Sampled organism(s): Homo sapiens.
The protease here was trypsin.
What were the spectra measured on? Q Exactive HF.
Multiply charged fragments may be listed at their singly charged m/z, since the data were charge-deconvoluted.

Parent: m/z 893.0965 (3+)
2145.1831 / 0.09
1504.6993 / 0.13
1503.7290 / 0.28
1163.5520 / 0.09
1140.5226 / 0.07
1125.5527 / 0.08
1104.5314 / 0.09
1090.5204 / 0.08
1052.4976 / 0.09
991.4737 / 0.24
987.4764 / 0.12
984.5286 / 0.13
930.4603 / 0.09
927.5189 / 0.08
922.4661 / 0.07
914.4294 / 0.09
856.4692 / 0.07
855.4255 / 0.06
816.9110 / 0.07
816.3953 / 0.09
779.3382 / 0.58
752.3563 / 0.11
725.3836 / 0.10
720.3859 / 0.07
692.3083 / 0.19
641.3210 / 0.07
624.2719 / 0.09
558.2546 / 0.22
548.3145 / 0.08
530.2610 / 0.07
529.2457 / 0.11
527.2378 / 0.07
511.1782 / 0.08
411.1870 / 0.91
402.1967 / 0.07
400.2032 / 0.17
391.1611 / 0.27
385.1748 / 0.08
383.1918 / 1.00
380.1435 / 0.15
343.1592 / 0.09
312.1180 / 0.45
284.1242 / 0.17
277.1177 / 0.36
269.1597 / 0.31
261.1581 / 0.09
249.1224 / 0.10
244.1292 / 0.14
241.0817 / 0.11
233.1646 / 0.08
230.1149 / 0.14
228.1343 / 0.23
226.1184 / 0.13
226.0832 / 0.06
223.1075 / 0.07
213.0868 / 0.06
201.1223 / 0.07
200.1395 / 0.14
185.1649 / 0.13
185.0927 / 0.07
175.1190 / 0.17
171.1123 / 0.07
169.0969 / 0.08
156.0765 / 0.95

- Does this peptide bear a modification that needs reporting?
  No, nothing to report.

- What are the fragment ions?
  156.0765: y1, 171.1123: AV internal, 200.1395: NL-CO internal, 201.1223: IS internal, 228.1343: NL internal, 230.1149: a2, 241.0817: b2-NH3, 244.1292: DK internal, 249.1224: FE-CO internal, 269.1597: y2, 277.1177: FE internal, 284.1242: PGE internal, 312.1180: b3-NH3, 343.1592: NLD internal, 380.1435: SYE internal, 391.1611: FEN internal, 400.2032: y3, 411.1870: b4-NH3, 529.2457: y4, 558.2546: b5-NH3, 692.3083: y5, 752.3563: y13++, 779.3382: y6, 816.3953: y14++, 914.4294: b8-NH3, 930.4603: y16++, 987.4764: y17++, 991.4737: y8, 1125.5527: y19++, 1503.7290: y13

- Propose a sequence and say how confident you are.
  * QEAVFENLDKPGETQVISYEMLH | 99%

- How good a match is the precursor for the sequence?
  Theoretical m/z = 893.0987, thus error = -2.4 ppm.

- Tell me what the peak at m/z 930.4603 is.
  m/z 930.4603 represents y16++, namely the last 16 residues (LDKPGETQVISYEMLH), charge 2+.

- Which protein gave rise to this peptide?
  Sulfide:quinone oxidoreductase, mitochondrial (SQOR, Q9Y6N5), residues 271 to 293.